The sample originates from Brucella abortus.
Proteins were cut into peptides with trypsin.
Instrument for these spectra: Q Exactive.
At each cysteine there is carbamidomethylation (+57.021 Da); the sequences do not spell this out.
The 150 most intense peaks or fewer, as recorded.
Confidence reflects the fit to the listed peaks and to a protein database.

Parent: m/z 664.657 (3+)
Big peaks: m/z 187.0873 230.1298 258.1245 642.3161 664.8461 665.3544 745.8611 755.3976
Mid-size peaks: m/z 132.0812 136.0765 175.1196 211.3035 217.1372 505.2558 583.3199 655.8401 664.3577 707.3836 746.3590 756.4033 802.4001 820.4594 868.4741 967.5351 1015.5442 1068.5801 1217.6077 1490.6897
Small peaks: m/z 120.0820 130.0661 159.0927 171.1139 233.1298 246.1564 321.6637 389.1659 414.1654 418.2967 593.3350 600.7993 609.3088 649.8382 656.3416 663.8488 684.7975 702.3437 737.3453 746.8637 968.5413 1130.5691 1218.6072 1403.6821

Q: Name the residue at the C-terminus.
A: R, arginine.

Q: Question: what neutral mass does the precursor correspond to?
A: First m/z − 1.00728, then × 3: 1990.949 Da.

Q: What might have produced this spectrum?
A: AWMISGESDFLLHCVAR
ID confidence: secure

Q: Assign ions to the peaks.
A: 258.1245 is b2+ | 642.3161 is y5+ | 745.8611 is y13++ | 230.1298 is a2+ | 755.3976 is y6+ | 868.4741 is y7+ | 505.2558 is y4+ | 746.3590 is y13++ 13C | 802.4001 is y14++ | 1490.6897 is y13+ | 756.4033 is y6+ 13C | 175.1196 is y1+ | 1217.6077 is y10+ | 1015.5442 is y8+ | 120.0820 is imm(F) | 1130.5691 is y9+ | 609.3088 is y10++ | 702.3437 is y12++ | 1218.6072 is y10+ 13C | 159.0927 is imm(W) | 389.1659 is b3+ | 171.1139 is VA internal | 600.7993 is y10-NH3++ | 246.1564 is y2+ | 321.6637 is y5++ | 737.3453 is y13-NH3++ | 1403.6821 is y12+ | 746.8637 is y13++ 13C2